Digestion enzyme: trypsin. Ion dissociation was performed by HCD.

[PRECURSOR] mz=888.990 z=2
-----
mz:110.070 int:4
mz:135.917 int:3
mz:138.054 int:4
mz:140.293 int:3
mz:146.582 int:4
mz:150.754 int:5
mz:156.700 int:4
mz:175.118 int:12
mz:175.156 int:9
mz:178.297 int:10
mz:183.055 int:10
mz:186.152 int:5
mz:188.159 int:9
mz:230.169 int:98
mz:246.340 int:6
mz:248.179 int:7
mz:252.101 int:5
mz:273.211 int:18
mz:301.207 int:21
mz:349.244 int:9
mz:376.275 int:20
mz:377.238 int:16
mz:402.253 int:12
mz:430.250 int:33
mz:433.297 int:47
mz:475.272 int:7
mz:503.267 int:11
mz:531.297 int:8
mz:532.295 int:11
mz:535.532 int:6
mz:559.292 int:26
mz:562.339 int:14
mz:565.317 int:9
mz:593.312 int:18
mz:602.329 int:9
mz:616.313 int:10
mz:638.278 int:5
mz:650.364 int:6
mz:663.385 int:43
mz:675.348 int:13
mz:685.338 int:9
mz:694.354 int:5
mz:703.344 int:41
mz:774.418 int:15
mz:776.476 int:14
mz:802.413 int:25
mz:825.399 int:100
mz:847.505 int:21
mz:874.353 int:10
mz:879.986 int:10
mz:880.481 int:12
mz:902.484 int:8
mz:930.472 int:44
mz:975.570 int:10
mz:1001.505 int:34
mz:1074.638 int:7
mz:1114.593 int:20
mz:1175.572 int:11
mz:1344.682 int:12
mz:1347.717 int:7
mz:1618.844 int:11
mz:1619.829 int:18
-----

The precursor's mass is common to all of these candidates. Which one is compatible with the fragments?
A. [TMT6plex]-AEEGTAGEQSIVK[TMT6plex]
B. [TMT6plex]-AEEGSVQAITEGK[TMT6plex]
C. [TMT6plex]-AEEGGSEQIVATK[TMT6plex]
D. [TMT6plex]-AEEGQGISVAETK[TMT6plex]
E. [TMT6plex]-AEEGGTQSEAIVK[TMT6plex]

[TMT6plex]-AEEGSVQAITEGK[TMT6plex], candidate B.

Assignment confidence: 99%
Explained peaks: 230.17 cleaved tag, 273.21 a1, 301.21 b1, 376.28 y1, 402.25 a2, 430.25 b2, 433.30 y2, 531.30 a3, 559.29 b3, 562.34 y3, 616.31 b4, 663.39 y4, 675.35 a5, 685.34 b5-H2O, 703.34 b5, 774.42 a6, 776.48 y5, 802.41 b6, 847.51 y6, 879.99 precursor-H2O^2+, 880.48 precursor-NH3^2+, 930.47 b7, 975.57 y7, 1001.51 b8, 1074.64 y8, 1114.59 b9, 1344.68 b11